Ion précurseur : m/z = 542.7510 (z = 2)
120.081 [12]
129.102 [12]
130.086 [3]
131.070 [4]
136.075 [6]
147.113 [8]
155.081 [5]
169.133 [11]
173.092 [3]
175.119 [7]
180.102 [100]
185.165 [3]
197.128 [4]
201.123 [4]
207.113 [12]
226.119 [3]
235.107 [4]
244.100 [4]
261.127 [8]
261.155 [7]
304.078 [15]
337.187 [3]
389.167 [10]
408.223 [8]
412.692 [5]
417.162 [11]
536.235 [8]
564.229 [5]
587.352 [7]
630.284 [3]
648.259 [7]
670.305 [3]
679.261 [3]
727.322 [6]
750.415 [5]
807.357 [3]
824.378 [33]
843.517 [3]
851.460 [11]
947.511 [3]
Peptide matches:
1) LM(ox)PGC(mmts)IFNK (high)
Molecular formula: C47H77N11O12S3
Explained intensity: 39%
Bonds covered: 6 of 8
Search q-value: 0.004
Measured neutral mass: 1083.487 Da
Ion assignments: 824.38: y7 | 304.08: int PGC(mmts) | 129.10: y1-H2O | 120.08: imm F | 417.16: int PGC(mmts)I | 261.13: b2 | 408.22: y3 | 147.11: y1 | 261.16: y2 | 727.32: y6 | 564.23: int PGC(mmts)IF | 412.69: y7^2 | 197.13: b2-CH4SO | 807.36: y7-NH3 | 130.09: y1-NH3 | 670.31: y5

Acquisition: Species: Marchantia polymorpha. Digest: trypsin. Fragmentation by HCD; spectra measured on Orbitrap Exploris 480.